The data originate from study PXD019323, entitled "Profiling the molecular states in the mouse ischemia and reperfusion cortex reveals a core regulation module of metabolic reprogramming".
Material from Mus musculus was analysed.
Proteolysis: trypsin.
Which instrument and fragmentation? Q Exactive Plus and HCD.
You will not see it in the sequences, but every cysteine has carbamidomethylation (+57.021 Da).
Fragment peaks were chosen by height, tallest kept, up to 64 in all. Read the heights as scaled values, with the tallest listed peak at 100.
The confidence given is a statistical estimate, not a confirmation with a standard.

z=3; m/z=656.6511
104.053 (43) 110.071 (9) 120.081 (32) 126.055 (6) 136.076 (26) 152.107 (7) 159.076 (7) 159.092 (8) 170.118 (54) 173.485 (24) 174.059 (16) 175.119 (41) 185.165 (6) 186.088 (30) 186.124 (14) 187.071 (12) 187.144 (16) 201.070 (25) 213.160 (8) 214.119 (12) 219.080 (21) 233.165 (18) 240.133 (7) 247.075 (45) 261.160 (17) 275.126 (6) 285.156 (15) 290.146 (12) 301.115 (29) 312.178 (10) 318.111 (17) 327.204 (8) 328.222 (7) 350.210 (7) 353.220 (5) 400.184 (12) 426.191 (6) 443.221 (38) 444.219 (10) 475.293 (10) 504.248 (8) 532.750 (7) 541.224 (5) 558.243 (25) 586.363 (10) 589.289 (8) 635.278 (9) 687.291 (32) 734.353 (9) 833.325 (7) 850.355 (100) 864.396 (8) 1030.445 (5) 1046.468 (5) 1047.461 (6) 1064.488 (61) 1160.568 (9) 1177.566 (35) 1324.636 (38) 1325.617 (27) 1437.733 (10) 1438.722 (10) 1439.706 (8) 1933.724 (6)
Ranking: {"MDANVLFLK(hib)YEDMHR": "90%"}
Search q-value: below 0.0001
From protein: Sulfotransferase 4A1 (Sult4a1, P63046)
Species: Mus musculus
Observed mass: 1966.931 Da
Order taken from the database: M1-D2, N4-V5
Annotated peaks:
| m/z | ion |
|---|---|
| 175.119 | y1 +R |
| 312.178 | y2 +H |
| 443.221 | y3 +M |
| 558.243 | y4 +D |
| 687.291 | y5 +E |
| 850.355 | y6 +Y |
| 1064.488 | y7 +K(hib) |
| 532.750 | y7 2+ |
| 1177.566 | y8 +L |
| 589.289 | y8 2+ |
| 1324.636 | y9 +F |
| 1437.733 | y10 +L |
| 247.075 | b2 +MD |
| 318.111 | b3 +A |
| 426.191 | y3-NH3 |
| 541.224 | y4-NH3 |
| 833.325 | y6-NH3 |
| 1046.468 | y7-H2O |
| 1047.461 | y7-NH3 |
| 219.080 | a2 |
| 159.076 | int DA-CO |
| 185.165 | int VL-CO |
| 186.088 | int AN |
| 186.124 | int NV-CO |
| 187.071 | int DA |
| 213.160 | int VL |
| 214.119 | int NV |
| 233.165 | int LF-CO |
| 261.160 | int LF |
| 285.156 | int ANV |
| 301.115 | int DAN |
| 327.204 | int NVL |
| 328.222 | int LK(hib) |
| 400.184 | int DANV |
| 475.293 | int FLK(hib) |
| 104.053 | M immonium |
| 110.071 | H immonium |
| 120.081 | F immonium |
| 136.076 | Y immonium |